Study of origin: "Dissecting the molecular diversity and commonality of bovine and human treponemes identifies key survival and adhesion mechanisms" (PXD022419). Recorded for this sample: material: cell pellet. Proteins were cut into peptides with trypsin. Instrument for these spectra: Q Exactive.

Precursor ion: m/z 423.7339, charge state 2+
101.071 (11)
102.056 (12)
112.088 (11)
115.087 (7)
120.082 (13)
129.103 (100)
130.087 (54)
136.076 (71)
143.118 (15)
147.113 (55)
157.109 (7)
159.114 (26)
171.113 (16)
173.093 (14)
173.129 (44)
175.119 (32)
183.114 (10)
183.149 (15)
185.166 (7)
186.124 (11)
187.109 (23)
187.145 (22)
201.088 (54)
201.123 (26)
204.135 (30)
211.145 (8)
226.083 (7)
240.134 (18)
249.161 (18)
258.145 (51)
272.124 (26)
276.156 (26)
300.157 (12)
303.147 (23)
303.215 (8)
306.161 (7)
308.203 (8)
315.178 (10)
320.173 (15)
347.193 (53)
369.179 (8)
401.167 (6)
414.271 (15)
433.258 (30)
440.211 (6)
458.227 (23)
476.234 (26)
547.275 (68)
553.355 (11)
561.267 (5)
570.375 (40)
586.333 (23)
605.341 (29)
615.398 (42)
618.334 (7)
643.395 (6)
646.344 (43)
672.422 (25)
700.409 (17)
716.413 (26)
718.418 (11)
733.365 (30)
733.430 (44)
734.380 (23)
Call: ISVAEAEK
Confidence: 0.99
Formula: C36H63N9O14
Theoretical neutral mass: 845.4494 Da
Mass error: +4.5 ppm
Explained intensity: 43%
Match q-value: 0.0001
Observed mass: 845.453 Da
Assignments:
101.071 (11) "?"
102.056 (12) "imm(E)"
112.088 (11) "?"
115.087 (7) "?"
120.082 (13) "?"
129.103 (100) "y(1)-18"
130.087 (54) "y(1)-17"
136.076 (71) "?"
143.118 (15) "?"
147.113 (55) "y(1)"
157.109 (7) "?"
159.114 (26) "?"
171.113 (16) "?"
173.093 (14) "?"
173.129 (44) "a(2)"
175.119 (32) "?"
183.114 (10) "b(2)-18"
183.149 (15) "?"
185.166 (7) "?"
186.124 (11) "?"
187.109 (23) "?"
187.145 (22) "?"
201.088 (54) "?"
201.123 (26) "b(2)"
204.135 (30) "?"
211.145 (8) "?"
226.083 (7) "?"
240.134 (18) "?"
249.161 (18) "?"
258.145 (51) "y(2)-18"
272.124 (26) "internal AEA"
276.156 (26) "y(2)"
300.157 (12) "internal VAE"
303.147 (23) "?"
303.215 (8) "?"
306.161 (7) "?"
308.203 (8) "?"
315.178 (10) "?"
320.173 (15) "?"
347.193 (53) "y(3)"
369.179 (8) "?"
401.167 (6) "internal AEAE"
414.271 (15) "?"
433.258 (30) "?"
440.211 (6) "?"
458.227 (23) "y(4)-18"
476.234 (26) "y(4)"
547.275 (68) "y(5)"
553.355 (11) "?"
561.267 (5) "?"
570.375 (40) "?"
586.333 (23) "?"
605.341 (29) "?"
615.398 (42) "?"
618.334 (7) "?"
643.395 (6) "?"
646.344 (43) "y(6)"
672.422 (25) "?"
700.409 (17) "?"
716.413 (26) "?"
718.418 (11) "?"
733.365 (30) "y(7)"
733.430 (44) "?"
734.380 (23) "?"